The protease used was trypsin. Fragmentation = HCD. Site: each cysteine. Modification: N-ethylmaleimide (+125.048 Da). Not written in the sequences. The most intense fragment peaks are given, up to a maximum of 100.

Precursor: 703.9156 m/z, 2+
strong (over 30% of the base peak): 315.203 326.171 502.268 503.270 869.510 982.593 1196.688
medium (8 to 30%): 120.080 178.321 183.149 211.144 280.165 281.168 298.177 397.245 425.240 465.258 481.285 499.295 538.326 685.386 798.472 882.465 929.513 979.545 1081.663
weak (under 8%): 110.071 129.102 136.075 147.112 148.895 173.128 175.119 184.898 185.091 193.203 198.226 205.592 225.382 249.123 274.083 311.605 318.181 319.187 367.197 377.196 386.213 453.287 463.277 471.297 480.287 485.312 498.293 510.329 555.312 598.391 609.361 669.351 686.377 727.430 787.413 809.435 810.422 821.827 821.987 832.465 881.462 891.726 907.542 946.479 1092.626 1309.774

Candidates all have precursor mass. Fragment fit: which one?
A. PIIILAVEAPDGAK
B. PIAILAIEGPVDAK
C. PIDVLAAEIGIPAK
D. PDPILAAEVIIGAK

C - PIDVLAAEIGIPAK.

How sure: 0.99
Peak labels:
147.11  y1
315.20  y3
485.31  y5
598.39  y6
727.43  y7
798.47  y8
869.51  y9
982.59  y10
1081.66  y11
1196.69  y12
1309.77  y13
211.14  b2
326.17  b3
425.24  b4
538.33  b5
609.36  b6
809.44  b8
979.55  b10
1092.63  b11
129.10  y1-18
183.15  a2
298.18  a3
397.25  a4
510.33  a5